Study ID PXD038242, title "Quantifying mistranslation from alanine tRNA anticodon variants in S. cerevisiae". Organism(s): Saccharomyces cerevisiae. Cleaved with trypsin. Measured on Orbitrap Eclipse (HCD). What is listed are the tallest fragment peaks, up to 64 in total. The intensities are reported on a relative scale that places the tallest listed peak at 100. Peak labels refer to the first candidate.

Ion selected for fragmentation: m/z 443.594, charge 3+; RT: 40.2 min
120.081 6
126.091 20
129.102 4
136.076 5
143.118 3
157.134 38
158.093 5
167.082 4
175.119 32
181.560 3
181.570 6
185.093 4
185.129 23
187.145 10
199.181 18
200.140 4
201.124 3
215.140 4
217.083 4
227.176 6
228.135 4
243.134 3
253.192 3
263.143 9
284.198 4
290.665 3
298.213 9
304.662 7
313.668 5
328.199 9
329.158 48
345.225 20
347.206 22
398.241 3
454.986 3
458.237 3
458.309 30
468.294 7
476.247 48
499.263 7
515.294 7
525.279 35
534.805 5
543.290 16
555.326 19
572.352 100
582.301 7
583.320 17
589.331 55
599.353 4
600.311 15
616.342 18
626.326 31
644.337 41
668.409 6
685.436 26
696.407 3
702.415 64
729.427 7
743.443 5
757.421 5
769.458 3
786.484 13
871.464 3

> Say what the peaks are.
y1 (175.12); y2 (345.23); y3 (458.31); y4 (572.35); y5 (685.44); y6 (786.48); b3 (329.16); b5 (543.29); b6 (644.34); b7 (757.42); b8 (871.46); y1-NH3 (158.09); y2-NH3 (328.20); y4-NH3 (555.33); y5-NH3 (668.41); y6-NH3 (769.46); b5-H2O (525.28); b5-H2O 2+ (263.14); b6-H2O (626.33); b6-H2O 2+ (313.67); a5 (515.29); a6 (616.34); a7 (729.43); int. LT-CO (187.15); int. LN-CO (200.14); int. LT (215.14); int. LN (228.14); int. LK(+42.01) (284.20); int. NLK(+42.01) (398.24); K(ac)-NH3 immonium (126.09); K(ac) immonium (143.12)

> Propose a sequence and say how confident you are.
RGDLTTLNLK(+42.01)R
ID confidence: 99%
Further peaks fit a co-eluting peptide: ALLIETAR, 2+, precursor 443.77. Ions: b2 (185.13); b3 (298.21); y3 (347.21); y4 (476.25); y5 (589.33); y6 (702.42)